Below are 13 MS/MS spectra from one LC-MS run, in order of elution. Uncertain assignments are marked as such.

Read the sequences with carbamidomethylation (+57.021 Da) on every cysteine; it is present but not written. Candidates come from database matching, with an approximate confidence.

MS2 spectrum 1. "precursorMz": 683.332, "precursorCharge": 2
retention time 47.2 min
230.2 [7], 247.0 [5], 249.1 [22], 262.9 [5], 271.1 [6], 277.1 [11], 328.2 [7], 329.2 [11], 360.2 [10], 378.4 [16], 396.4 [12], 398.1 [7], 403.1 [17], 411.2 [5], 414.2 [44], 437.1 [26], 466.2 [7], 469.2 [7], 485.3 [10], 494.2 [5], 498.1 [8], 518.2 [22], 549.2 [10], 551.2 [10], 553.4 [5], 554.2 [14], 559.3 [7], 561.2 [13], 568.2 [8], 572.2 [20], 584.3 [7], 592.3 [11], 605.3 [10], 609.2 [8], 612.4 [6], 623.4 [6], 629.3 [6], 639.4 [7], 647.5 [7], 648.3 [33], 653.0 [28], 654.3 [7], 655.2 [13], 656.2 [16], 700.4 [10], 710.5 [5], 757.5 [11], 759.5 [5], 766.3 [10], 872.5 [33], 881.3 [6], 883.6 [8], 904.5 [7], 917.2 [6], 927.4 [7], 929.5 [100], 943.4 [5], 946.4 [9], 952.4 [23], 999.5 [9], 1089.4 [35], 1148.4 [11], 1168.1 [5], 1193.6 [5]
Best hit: IYCGN[+0.9840]GQSAPVAK, probability 0.99
Bonds covered: 9 of 12
Peak labels:
- y(4), 414.2
- y(5), 485.3
- y(6), 572.2
- y(7), 700.4
- y(8), 757.5
- y(9), 872.5
- y(10), 929.5
- y(11), 1089.4
- b(2), 277.1
- b(3), 437.1
- b(4), 494.2
- b(5), 609.2
- b(8), 881.3
- b(9), 952.4
- b(11), 1148.4
- y(6)-H2O, 554.2
- b(5)-NH3, 592.3
- a(2), 249.1
- a(4), 466.2

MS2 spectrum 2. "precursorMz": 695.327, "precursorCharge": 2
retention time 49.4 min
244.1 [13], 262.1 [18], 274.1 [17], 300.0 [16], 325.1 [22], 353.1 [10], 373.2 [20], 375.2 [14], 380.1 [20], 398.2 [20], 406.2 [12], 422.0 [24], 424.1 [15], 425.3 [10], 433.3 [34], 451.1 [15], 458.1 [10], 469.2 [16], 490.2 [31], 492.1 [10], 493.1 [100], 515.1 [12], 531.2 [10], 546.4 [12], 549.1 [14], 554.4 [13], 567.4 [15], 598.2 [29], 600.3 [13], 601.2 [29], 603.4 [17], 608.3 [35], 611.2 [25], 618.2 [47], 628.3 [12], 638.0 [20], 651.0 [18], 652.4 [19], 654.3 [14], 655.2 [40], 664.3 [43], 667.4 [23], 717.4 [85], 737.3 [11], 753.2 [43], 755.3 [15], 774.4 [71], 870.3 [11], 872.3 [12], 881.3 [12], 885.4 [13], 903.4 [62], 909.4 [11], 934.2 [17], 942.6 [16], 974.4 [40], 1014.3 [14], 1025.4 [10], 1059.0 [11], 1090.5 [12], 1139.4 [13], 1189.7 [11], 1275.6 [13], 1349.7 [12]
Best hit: AGNGDAWVQDGNGK as its M+1 isotope, probability 0.90
Bonds covered: 7 of 13
Peak labels:
- y(4), 375.2
- y(5), 490.2
- y(6), 618.2
- y(7), 717.4
- y(8), 903.4
- y(9), 974.4
- b(4), 300.0
- b(10), 1014.3
- y(6)-NH3, 601.2
- y(8)-H2O, 885.4
- b(7)-H2O, 654.3
- b(7)-NH3, 655.2
- b(8)-H2O, 753.2
- b(9)-H2O, 881.3
- a(6), 458.1

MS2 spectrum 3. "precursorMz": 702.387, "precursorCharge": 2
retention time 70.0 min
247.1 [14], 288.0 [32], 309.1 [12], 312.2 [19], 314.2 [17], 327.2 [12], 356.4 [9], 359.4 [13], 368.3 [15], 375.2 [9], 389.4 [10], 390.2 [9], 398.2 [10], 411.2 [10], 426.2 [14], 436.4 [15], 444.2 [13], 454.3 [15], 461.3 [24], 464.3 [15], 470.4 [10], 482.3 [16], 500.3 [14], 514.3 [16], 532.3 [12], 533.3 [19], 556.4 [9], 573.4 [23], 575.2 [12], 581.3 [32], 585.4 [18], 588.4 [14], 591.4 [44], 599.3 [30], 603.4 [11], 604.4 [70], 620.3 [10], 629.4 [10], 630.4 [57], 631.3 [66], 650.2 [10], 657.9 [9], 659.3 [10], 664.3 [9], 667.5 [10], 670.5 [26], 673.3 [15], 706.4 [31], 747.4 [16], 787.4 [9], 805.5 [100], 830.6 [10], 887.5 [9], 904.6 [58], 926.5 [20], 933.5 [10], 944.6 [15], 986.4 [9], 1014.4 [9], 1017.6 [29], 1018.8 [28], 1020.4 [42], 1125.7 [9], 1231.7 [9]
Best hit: TADVLVVN[+0.9840]GHHIK, probability 0.95
Bonds covered: 7 of 12
Peak labels:
- y(5), 591.4
- y(6), 706.4
- y(7), 805.5
- y(8), 904.6
- y(9), 1017.6
- y(11), 1231.7
- b(3), 288.0
- b(5), 500.3
- b(6), 599.3
- y(5)-H2O, 573.4
- y(8)-NH3, 887.5
- b(5)-H2O, 482.3
- b(6)-H2O, 581.3

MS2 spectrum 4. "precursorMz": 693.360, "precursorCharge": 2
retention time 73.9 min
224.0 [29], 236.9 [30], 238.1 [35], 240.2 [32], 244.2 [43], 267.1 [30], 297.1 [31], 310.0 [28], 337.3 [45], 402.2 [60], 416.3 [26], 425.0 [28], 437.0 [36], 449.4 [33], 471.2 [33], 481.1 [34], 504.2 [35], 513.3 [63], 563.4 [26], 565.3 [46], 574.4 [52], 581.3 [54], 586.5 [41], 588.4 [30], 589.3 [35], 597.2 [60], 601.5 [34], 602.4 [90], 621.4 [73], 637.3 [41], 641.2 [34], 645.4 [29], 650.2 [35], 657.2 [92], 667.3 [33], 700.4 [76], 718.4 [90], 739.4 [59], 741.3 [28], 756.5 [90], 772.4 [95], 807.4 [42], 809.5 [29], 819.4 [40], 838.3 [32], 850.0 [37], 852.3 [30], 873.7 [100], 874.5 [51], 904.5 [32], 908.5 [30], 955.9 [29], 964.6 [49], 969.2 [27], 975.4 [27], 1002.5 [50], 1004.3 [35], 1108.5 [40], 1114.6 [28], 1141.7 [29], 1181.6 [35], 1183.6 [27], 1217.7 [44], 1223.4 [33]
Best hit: APAGSETAVAN[+0.9840]AVAR, probability 0.95
Bonds covered: 8 of 14
Peak labels:
- y(4), 416.3
- y(6), 602.4
- y(8), 772.4
- y(9), 873.7
- y(10), 1002.5
- y(13), 1217.7
- b(3), 240.2
- b(4), 297.1
- b(6), 513.3
- b(8)-H2O, 667.3
- a(14), 1183.6

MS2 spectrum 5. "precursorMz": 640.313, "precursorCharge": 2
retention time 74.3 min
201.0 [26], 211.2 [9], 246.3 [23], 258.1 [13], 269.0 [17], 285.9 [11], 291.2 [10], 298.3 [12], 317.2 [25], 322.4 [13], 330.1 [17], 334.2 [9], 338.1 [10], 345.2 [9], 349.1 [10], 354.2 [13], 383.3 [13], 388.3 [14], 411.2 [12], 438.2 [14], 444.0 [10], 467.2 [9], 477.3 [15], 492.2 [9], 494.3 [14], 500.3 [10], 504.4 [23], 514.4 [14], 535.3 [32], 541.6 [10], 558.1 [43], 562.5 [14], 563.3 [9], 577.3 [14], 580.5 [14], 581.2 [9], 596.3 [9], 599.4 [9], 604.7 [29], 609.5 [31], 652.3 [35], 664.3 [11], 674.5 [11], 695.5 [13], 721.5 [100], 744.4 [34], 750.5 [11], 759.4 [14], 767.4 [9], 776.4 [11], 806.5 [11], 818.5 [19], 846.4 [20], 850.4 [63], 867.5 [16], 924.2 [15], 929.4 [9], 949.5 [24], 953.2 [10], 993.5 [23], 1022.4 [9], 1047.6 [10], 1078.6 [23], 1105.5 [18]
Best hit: AEEVEGEFAAAR as its M+1 isotope, probability 0.90
Bonds covered: 9 of 11
Peak labels:
- y(2), 246.3
- y(3), 317.2
- y(4), 388.3
- y(5), 535.3
- y(6), 664.3
- y(7), 721.5
- y(8), 850.4
- y(9), 949.5
- y(10), 1078.6
- b(2), 201.0
- b(3), 330.1
- b(5), 558.1
- b(7), 744.4
- b(4)-H2O, 411.2

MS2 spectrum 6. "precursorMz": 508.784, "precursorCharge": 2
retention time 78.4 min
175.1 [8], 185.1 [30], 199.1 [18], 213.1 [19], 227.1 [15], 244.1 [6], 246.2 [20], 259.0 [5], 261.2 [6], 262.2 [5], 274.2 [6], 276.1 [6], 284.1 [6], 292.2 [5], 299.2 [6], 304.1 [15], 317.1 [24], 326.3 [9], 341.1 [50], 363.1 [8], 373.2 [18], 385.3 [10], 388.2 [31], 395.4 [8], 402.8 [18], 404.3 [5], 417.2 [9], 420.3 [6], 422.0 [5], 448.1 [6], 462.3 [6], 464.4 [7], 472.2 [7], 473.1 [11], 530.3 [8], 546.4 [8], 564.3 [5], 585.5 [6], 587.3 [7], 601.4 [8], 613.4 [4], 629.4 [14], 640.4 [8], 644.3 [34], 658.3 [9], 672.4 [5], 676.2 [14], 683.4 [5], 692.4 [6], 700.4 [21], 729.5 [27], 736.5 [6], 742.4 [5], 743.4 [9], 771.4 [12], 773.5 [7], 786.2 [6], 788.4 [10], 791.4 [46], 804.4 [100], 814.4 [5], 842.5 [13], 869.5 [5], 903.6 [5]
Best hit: LVCE[+14.0157]LAAAR, probability 0.90
Bonds covered: 6 of 8
Species: Leishmania donovani
Peak labels:
- y(1), 175.1
- y(2), 246.2
- y(3), 317.1
- y(4), 388.2
- y(6), 644.3
- y(7), 804.4
- y(7)^2, 402.8
- b(2), 213.1
- b(3), 373.2
- b(5), 629.4
- b(6), 700.4
- b(7), 771.4
- b(8), 842.5
- y(3)-H2O, 299.2
- a(2), 185.1
- a(5), 601.4
- a(6), 672.4
- a(7), 743.4

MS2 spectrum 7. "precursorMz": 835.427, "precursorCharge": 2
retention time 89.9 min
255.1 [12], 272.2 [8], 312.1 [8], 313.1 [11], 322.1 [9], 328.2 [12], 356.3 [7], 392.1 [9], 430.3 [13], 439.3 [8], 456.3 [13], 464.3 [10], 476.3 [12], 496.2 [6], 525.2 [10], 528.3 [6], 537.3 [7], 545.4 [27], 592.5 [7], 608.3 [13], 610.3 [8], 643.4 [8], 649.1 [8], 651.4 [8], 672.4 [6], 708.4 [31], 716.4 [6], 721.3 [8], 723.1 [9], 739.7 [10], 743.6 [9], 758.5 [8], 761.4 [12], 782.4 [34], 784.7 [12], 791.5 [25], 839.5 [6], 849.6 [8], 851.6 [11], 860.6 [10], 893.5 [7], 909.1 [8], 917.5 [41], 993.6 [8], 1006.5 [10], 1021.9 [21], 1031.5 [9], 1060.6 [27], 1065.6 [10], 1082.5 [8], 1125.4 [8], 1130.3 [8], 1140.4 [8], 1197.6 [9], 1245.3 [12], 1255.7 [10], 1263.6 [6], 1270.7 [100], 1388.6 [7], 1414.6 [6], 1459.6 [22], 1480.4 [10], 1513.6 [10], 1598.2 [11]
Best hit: VGDQPIE[+14.0157]GVTDTTAPR, probability 0.90
Bonds covered: 6 of 15
Peak labels:
- y(5), 545.4
- y(7), 761.4
- y(8), 860.6
- y(9), 917.5
- y(10), 1060.6
- y(12), 1270.7
- b(6), 610.3
- y(5)-NH3, 528.3
- y(6)-NH3, 643.4
- b(6)-H2O, 592.5
- b(10)-NH3, 993.6

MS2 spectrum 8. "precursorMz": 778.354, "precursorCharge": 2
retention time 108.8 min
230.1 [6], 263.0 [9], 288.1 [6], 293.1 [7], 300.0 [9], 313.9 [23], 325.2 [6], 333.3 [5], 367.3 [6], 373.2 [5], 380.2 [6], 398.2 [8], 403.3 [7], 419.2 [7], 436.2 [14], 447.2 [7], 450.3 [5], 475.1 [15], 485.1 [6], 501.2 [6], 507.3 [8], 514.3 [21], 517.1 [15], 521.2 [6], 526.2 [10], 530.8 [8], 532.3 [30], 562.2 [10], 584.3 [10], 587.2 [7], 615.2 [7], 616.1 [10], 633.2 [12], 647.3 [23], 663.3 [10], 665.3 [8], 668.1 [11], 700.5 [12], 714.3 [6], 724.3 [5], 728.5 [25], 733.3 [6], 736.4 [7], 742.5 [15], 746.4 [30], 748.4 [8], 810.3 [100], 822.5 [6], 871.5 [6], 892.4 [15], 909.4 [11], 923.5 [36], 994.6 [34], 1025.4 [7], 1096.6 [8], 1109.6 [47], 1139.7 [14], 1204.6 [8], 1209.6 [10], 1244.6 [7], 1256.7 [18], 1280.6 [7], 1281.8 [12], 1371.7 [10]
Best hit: SPDFDAIYDQ[+0.9840]QQK, probability 0.60; SPDFDAIYDQQQ[+0.9840]K, probability 0.25; SPDFDAIYDQQ[+0.9840]QK, probability 0.15
Species: Leishmania donovani
Peak labels for the leading candidate:
- y(3), 403.3
- y(4), 532.3
- y(5), 647.3
- y(6), 810.3
- y(7), 923.5
- y(8), 994.6
- y(9), 1109.6
- y(10), 1256.7
- y(11), 1371.7
- b(3), 300.0
- b(4), 447.2
- b(5), 562.2
- b(6), 633.2
- b(7), 746.4
- b(8), 909.4
- b(11), 1281.8
- y(4)-H2O, 514.3
- b(6)-H2O, 615.2
- b(7)-H2O, 728.5
- a(4), 419.2

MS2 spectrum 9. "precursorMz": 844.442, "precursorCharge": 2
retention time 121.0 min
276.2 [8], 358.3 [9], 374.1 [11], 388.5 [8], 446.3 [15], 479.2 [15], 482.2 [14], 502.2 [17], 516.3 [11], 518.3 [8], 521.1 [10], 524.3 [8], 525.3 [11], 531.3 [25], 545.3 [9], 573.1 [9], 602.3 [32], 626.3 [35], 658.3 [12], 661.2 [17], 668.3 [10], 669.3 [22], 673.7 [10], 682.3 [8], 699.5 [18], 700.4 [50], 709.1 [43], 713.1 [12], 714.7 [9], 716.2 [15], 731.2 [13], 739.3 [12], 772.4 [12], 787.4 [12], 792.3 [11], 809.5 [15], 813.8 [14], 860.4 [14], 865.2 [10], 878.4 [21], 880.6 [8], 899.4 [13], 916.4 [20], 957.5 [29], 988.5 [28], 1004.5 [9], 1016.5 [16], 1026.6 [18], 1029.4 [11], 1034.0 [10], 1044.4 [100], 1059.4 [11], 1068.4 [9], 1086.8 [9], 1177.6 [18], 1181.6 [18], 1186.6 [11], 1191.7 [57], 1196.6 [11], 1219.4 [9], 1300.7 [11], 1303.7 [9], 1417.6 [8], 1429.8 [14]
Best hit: EAAPQFSGQAVVN[+0.9840]GAIK, probability 0.60; EAAPQFSGQ[+0.9840]AVVNGAIK, probability 0.05
Peak labels for the leading candidate:
- y(4), 388.5
- y(6), 602.3
- y(8), 772.4
- y(10), 957.5
- y(11), 1044.4
- y(12), 1191.7
- y(14)^2, 709.1
- b(7), 731.2
- b(9), 916.4
- b(13), 1300.7
- b(6)-H2O, 626.3
- b(9)-NH3, 899.4
- b(11)-H2O, 1068.4
- b(5)-H2O or y(10)^2, 479.2

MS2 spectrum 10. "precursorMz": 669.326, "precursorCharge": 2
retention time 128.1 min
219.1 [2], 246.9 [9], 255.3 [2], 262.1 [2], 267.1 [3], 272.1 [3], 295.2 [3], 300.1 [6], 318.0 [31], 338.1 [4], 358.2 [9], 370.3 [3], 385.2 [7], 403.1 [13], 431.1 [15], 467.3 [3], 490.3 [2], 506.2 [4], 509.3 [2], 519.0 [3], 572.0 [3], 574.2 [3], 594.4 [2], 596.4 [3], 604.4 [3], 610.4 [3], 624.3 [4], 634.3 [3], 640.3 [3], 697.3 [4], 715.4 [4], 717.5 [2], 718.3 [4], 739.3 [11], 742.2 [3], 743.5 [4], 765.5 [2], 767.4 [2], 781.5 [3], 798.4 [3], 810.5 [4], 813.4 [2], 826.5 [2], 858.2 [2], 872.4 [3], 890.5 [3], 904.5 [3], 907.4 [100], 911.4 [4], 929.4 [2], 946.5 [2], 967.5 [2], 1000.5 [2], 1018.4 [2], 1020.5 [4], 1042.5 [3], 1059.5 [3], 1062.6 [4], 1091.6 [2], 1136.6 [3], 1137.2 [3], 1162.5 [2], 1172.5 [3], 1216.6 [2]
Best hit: MDALPLSE[+14.0157]EYR, probability 0.75; MDALPLSEE[+14.0157]YR, probability 0.10
Peak labels for the leading candidate:
- y(2), 338.1
- y(3), 467.3
- y(5), 697.3
- y(7), 907.4
- y(8), 1020.5
- y(9), 1091.6
- b(2), 246.9
- b(3), 318.0
- b(4), 431.1
- b(9), 1000.5
- b(3)-H2O, 300.1
- a(2), 219.1
- a(4), 403.1

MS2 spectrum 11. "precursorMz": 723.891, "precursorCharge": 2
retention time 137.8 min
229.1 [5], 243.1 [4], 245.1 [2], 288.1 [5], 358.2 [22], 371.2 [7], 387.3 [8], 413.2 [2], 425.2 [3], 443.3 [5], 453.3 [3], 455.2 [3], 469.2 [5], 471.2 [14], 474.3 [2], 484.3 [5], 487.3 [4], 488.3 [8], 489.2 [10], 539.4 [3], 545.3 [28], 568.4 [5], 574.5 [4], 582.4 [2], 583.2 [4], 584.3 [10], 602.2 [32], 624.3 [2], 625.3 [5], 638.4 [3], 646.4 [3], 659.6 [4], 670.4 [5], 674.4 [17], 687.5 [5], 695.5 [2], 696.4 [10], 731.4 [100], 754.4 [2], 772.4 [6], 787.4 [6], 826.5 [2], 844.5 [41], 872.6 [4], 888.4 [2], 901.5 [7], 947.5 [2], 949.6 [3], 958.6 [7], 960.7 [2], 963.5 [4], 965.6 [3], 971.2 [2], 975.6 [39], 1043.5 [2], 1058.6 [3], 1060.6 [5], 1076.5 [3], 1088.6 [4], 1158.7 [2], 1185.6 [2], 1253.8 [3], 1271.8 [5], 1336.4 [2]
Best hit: IDEIMIGEGTVIR as its M+1 isotope, probability 0.99
Bonds covered: 10 of 12
Species: Leishmania donovani
Peak labels:
- y(3), 387.3
- y(5), 545.3
- y(6), 674.4
- y(7), 731.4
- y(8), 844.5
- y(9), 975.6
- y(10), 1088.6
- b(2), 229.1
- b(3), 358.2
- b(4), 471.2
- b(5), 602.2
- b(7), 772.4
- b(8), 901.5
- b(11), 1158.7
- b(12), 1271.8
- y(8)-H2O, 826.5
- b(4)-H2O, 453.3
- b(5)-H2O, 584.3
- b(7)-H2O, 754.4
- a(4), 443.3

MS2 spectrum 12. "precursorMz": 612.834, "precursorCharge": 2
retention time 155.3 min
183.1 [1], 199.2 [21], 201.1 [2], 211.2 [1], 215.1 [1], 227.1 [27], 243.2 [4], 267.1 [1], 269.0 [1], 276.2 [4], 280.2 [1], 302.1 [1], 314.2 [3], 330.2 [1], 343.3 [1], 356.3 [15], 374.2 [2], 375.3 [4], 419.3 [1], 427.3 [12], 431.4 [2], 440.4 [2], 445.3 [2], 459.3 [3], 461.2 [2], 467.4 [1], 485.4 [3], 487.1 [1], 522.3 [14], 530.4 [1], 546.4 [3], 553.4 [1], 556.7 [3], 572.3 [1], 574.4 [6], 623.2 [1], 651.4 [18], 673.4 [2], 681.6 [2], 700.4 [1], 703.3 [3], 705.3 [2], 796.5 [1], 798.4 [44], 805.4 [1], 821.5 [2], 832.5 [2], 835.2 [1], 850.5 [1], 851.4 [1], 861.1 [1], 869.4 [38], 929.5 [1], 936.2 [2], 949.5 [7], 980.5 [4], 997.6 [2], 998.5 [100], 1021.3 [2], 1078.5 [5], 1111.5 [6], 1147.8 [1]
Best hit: LLEAFQ[+0.9840]FVEK, probability 0.99
Bonds covered: 9 of 9
Peak labels:
- y(2), 276.2
- y(3), 375.3
- y(4), 522.3
- y(5), 651.4
- y(6), 798.4
- y(7), 869.4
- y(8), 998.5
- y(9), 1111.5
- b(2), 227.1
- b(3), 356.3
- b(4), 427.3
- b(5), 574.4
- b(6), 703.3
- b(8), 949.5
- b(9), 1078.5
- y(8)-H2O, 980.5
- b(7)-H2O, 832.5
- a(2), 199.2
- a(5), 546.4

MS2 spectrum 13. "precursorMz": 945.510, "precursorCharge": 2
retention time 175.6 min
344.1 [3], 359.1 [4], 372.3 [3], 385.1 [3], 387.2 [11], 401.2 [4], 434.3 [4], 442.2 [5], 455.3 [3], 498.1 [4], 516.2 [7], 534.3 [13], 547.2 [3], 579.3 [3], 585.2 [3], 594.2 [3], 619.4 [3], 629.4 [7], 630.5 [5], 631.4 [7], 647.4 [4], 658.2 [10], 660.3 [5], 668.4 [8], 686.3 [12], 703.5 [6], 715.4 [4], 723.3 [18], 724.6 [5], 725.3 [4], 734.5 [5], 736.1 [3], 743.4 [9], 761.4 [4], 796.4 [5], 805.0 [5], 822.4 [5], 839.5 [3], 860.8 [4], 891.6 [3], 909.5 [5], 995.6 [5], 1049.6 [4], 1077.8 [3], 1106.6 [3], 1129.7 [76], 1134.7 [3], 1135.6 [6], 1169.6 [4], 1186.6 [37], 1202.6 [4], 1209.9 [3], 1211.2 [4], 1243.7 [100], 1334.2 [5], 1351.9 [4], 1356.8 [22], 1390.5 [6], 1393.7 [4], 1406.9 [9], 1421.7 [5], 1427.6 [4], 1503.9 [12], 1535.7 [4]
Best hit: N[+0.9840]GTIFLGGPPLVFAATGEK, probability 0.85
Bonds covered: 8 of 18
Peak labels:
- y(4), 434.3
- y(7), 723.3
- y(8), 822.4
- y(11), 1129.7
- y(12), 1186.6
- y(13), 1243.7
- y(14), 1356.8
- y(15), 1503.9
- b(4), 387.2
- b(5), 534.3
- b(6), 647.4
- b(8), 761.4
- y(12)-NH3, 1169.6
- b(6)-H2O, 629.4
- b(7)-H2O, 686.3
- b(8)-H2O, 743.4
- a(4), 359.1
- a(6), 619.4

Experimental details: organism=Leishmania donovani. Deep proteome profiling of Leishmania donovani HU3 promastigotes used for proteogenomic re-annotation of the genome, including new protein-coding genes, N-terminal extensions and post-translational modifications. A single cultured sample was digested by different procedures (S-Trap or in-gel, trypsin or chymotrypsin) and analysed by LC-MS/MS; there are no experimental groups. Sample conditions: strain: HU3; material: promastigote cells; time: mid-logarithmic growth phase; medium: RPMI with 10% fetal bovine serum and hemin. Digested with trypsin. Spectra were acquired on LTQ Orbitrap Velos. Fragment m/z values are accurate only to about 0.5.